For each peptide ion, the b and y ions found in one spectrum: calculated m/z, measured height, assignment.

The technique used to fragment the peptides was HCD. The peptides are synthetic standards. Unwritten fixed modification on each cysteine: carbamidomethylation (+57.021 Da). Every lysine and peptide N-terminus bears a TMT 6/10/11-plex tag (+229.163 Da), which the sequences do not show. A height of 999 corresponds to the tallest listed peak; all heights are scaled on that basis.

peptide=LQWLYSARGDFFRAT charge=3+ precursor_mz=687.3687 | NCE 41
1. 120.0655 <140> = y1
2. 191.1026 <50> = y2
3. 343.2543 <440> = b1
4. 347.2037 <50> = y3
5. 471.3128 <999> = b2
6. 494.2722 <80> = y4
7. 520.7672 <20> = y9 2+
8. 564.2833 <30> = y10 2+
9. 641.3406 <350> = y5
10. 645.8149 <10> = y11 2+
11. 652.8693 <10> = b9 2+
12. 657.3922 <639> = b3
13. 702.3569 <40> = y12 2+
14. 710.3828 <420> = b10 2+
15. 756.3675 <50> = y6
16. 770.4763 <300> = b4
17. 783.9169 <80> = b11 2+
18. 795.3966 <30> = y13 2+
19. 813.3890 <150> = y7
20. 857.4512 <80> = b12 2+
21. 859.4259 <50> = y14 2+
22. 933.5396 <60> = b5
23. 1020.5716 <30> = b6

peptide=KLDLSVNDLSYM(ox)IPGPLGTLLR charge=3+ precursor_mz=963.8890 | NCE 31
1. 175.1190 <32> = y1
2. 385.2502 <32> = y7 2+
3. 408.2732 <113> = b3 2+
4. 462.2873 <129> = y9 2+
5. 508.3312 <32> = b5 2+
6. 518.8293 <32> = y10 2+
7. 557.8654 <48> = b6 2+
8. 559.3562 <48> = y5
9. 614.8869 <48> = b7 2+
10. 672.4004 <387> = b8 2+
11. 728.9424 <242> = b9 2+
12. 769.4930 <32> = y7
13. 772.4584 <258> = b10 2+
14. 815.5391 <32> = b3
15. 826.5145 <64> = y8
16. 853.9901 <177> = b11 2+
17. 923.5673 <999> = y9
18. 927.5078 <516> = b12 2+
19. 984.0498 <306> = b13 2+
20. 1015.6552 <16> = b5
21. 1036.6514 <129> = y10
22. 1114.7236 <32> = b6
23. 1183.6868 <81> = y11
24. 1228.7666 <32> = b7
25. 1343.7935 <32> = b8
26. 1346.7501 <48> = y12
27. 1433.7821 <64> = y13
28. 1456.8776 <32> = b9
29. 1543.9095 <32> = b10
30. 1546.8662 <16> = y14

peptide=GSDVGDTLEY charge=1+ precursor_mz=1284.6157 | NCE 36
1. 287.1917 <70> = b1
2. 374.2237 <70> = b2
3. 489.2506 <999> = b3
4. 588.3190 <140> = b4
5. 645.3405 <80> = b5
6. 760.3675 <729> = b6
7. 861.4152 <180> = b7
8. 974.4992 <70> = b8
9. 1103.5417 <60> = b9

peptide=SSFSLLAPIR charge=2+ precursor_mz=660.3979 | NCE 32
1. 175.1190 <999> = y1
2. 288.2030 <50> = y2
3. 317.2022 <230> = b1
4. 385.2558 <210> = y3
5. 404.2343 <170> = b2
6. 456.2929 <110> = y4
7. 551.3027 <100> = b3
8. 569.3770 <130> = y5
9. 638.3347 <440> = b4
10. 751.4188 <410> = b5
11. 769.4930 <110> = y7
12. 864.5028 <340> = b6
13. 916.5615 <60> = y8
14. 935.5400 <450> = b7
15. 1003.5935 <70> = y9

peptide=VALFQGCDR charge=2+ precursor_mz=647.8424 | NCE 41
1. 175.1190 <999> = y1
2. 290.1459 <100> = y2
3. 329.2386 <509> = b1
4. 400.2757 <739> = b2
5. 450.1765 <40> = y3
6. 507.1980 <120> = y4
7. 513.3598 <729> = b3
8. 635.2566 <80> = y5
9. 660.4282 <230> = b4
10. 782.3250 <140> = y6
11. 788.4868 <90> = b5
12. 845.5082 <40> = b6
13. 895.4091 <100> = y7
14. 966.4462 <280> = y8

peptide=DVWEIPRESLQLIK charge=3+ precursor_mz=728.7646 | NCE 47
1. 345.1971 <999> = b1
2. 376.2757 <609> = y1
3. 444.2656 <480> = b2
4. 489.3598 <240> = y2
5. 563.3163 <20> = b7 2+
6. 602.4438 <110> = y3
7. 630.3448 <280> = b3
8. 656.9111 <20> = y9 2+
9. 671.3536 <20> = b9 2+
10. 727.8957 <10> = b10 2+
11. 730.5024 <40> = y4
12. 759.3875 <569> = b4
13. 791.9250 <40> = b11 2+
14. 843.5865 <20> = y5
15. 848.4670 <20> = b12 2+
16. 871.0141 <20> = y12 2+
17. 872.4716 <180> = b5
18. 920.5483 <30> = y13 2+
19. 930.6185 <20> = y6
20. 969.5243 <20> = b6

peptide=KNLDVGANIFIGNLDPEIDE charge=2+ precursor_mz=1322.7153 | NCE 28
1. 376.1714 <20> = y3
2. 587.4281 <30> = b1
3. 602.2668 <460> = y5
4. 717.2938 <70> = y6
5. 765.9559 <120> = b10 2+
6. 814.5551 <20> = b3
7. 822.4979 <150> = b11 2+
8. 830.3778 <20> = y7
9. 851.0086 <40> = b12 2+
10. 908.0301 <120> = b13 2+
11. 929.5820 <110> = b4
12. 944.4207 <10> = y8
13. 964.5721 <180> = b14 2+
14. 1001.4422 <100> = y9
15. 1022.0856 <999> = b15 2+
16. 1028.6505 <70> = b5
17. 1070.6119 <10> = b16 2+
18. 1085.6719 <20> = b6
19. 1114.5262 <50> = y10
20. 1135.1333 <140> = b17 2+
21. 1156.7090 <40> = b7
22. 1191.6753 <130> = b18 2+
23. 1249.1887 <140> = b19 2+
24. 1261.5947 <40> = y11
25. 1270.7520 <40> = b8
26. 1383.8361 <90> = b9
27. 1530.9044 <60> = b10
28. 1643.9885 <70> = b11
29. 1701.0100 <10> = b12

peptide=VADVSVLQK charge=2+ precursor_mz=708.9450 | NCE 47
1. 329.2386 <440> = b1
2. 376.2757 <320> = y1
3. 400.2757 <190> = b2
4. 504.3343 <170> = y2
5. 515.3027 <999> = b3
6. 614.3711 <200> = b4
7. 617.4184 <120> = y3
8. 701.4031 <330> = b5
9. 716.4868 <30> = y4
10. 800.4716 <60> = b6
11. 803.5188 <40> = y5
12. 902.5872 <20> = y6
13. 913.5556 <30> = b7
14. 1088.6512 <10> = y8

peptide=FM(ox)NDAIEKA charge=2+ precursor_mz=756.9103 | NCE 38
1. 377.2386 <984> = b1
2. 447.3128 <999> = y2
3. 524.2740 <104> = b2
4. 576.3555 <716> = y3
5. 638.3170 <60> = b3
6. 712.3864 <119> = b8 2+
7. 753.3439 <313> = b4
8. 824.3810 <134> = b5
9. 875.5035 <179> = y6
10. 937.4651 <104> = b6
11. 989.5465 <239> = y7
12. 1066.5077 <89> = b7
13. 1136.5819 <75> = y8

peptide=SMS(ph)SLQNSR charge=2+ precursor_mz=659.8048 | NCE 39
1. 175.1190 <999> = y1
2. 262.1510 <360> = y2
3. 317.2022 <799> = b1
4. 376.1939 <280> = y3
5. 448.2427 <440> = b2
6. 504.2525 <240> = y4
7. 617.3365 <180> = y5
8. 702.2731 <30> = b4
9. 704.3686 <430> = y6
10. 815.3572 <30> = b5

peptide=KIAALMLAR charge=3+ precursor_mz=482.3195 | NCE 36
1. 175.1190 <440> = y1
2. 246.1561 <30> = y2
3. 294.2177 <200> = b1 2+
4. 350.7597 <110> = b2 2+
5. 359.2401 <40> = y3
6. 386.2783 <220> = b3 2+
7. 421.7968 <420> = b4 2+
8. 478.3389 <999> = b5 2+
9. 490.2806 <110> = y4
10. 543.8591 <759> = b6 2+
11. 587.4281 <20> = b1
12. 600.4011 <220> = b7 2+
13. 603.3647 <120> = y5
14. 635.9197 <130> = b8 2+
15. 674.4018 <220> = y6
16. 700.5121 <20> = b2
17. 745.4389 <300> = y7
18. 842.5864 <60> = b4
19. 858.5229 <220> = y8
20. 955.6705 <90> = b5
21. 1086.7109 <60> = b6

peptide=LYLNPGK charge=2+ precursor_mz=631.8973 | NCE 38
1. 343.2543 <509> = b1
2. 376.2757 <180> = y1
3. 433.2972 <90> = y2
4. 506.3176 <490> = b2
5. 530.3500 <999> = y3
6. 619.4017 <310> = b3
7. 644.3929 <350> = y4
8. 733.4446 <440> = b4
9. 757.4769 <170> = y5
10. 830.4974 <10> = b5
11. 887.5188 <20> = b6
12. 920.5403 <190> = y6